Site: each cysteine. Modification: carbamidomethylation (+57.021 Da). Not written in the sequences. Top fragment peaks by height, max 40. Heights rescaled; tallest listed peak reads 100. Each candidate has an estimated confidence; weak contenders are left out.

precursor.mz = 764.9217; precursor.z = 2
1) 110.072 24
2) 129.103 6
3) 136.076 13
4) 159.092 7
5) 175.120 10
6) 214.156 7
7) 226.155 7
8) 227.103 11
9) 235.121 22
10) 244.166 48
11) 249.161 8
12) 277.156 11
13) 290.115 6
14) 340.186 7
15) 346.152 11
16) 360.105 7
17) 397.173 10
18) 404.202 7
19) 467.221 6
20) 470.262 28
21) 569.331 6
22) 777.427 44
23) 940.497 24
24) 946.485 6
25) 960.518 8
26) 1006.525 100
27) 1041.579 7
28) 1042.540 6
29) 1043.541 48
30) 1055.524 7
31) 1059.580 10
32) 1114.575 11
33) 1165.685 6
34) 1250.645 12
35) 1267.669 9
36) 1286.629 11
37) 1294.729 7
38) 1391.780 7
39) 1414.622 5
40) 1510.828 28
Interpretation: HPELLLQEVPEPK (confidence 99%)
Precursor error: -0.6 ppm | Share of listed intensity explained: 35% | Cleavages seen: 6 of 12 | Protein match: Glyoxalase-like domain protein (SRIMR7_01140, A0ABY3YSU9) | Location: 50-62 | Species: Streptomyces rimosus
Fragment assignments: {"110.072": "imm H", "129.103": "y1-18", "226.155": "y2-18", "235.121": "b2", "244.166": "y2", "340.186": "internal-PEL", "346.152": "b3-18", "470.262": "y4", "569.331": "y5", "960.518": "b8", "1041.579": "b9-18", "1059.580": "b9", "1165.685": "y10", "1267.669": "b11-18", "1294.729": "y11", "1391.780": "y12"}

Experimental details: The biological material was derived from Streptomyces rimosus subsp. rimosus. Sample conditions: material: cells. The protein sample was treated with trypsin for digestion. What were the spectra measured on? Q Exactive HF. The peak lists were processed by MaxQuant, which moves fragments of known charge to their 1+ m/z.